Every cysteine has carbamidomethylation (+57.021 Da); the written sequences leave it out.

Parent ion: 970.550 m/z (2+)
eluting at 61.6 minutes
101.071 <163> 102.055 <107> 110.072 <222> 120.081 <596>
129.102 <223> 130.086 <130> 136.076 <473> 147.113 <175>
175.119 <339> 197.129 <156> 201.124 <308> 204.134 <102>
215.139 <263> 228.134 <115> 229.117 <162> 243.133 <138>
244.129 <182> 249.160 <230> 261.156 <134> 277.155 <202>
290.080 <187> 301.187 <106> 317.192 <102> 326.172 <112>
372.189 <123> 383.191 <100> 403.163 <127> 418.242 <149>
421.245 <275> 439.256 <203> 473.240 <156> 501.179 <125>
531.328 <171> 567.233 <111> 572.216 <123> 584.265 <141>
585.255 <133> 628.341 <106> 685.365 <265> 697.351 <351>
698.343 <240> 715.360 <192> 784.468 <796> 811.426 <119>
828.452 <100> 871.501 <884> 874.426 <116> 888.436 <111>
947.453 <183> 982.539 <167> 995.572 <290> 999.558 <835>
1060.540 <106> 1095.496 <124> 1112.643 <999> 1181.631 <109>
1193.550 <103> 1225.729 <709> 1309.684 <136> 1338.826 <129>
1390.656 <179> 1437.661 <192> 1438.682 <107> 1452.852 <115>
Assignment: ELTGSNLLLQSPGVLTAAR - high, 99%
Elemental formula: C84H146N24O28
Intensity explained: 55%
Backbone bonds with an ion: 12 of 18
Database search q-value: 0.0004
Species: Mus musculus
Precursor neutral mass: 1939.085 Da
Order not fixed by the main ion series: E1-L2, T3-S5, P12-V14
What each peak is:
101.07: immonium Q
102.06: a1
175.12: y1
215.14: a2
228.13: int. NL
243.13: b2
244.13: int. TAA
317.19: y3
326.17: b3-H2O
372.19: int. GSNL
383.19: b4-H2O
418.24: y4
531.33: y5
584.27: b6-H2O
585.26: b6-NH3
697.35: b7-H2O
698.34: b7-NH3
715.36: b7
784.47: y8
811.43: b8-NH3
828.45: b8
871.50: y9
982.54: y10-NH3
999.56: y10
1112.64: y11
1225.73: y12
1338.83: y13
1452.85: y14

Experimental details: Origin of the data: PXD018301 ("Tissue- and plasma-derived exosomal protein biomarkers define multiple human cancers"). Organisms in this study: Homo sapiens and Mus musculus. The study profiles the proteome of exosomes and exomeres from cancer cell lines, tissue explants, plasma and other bodily fluids to find pan-exosome markers and cancer-specific exosomal protein biomarkers. The digesting enzyme was trypsin. Fragmentation mode: HCD.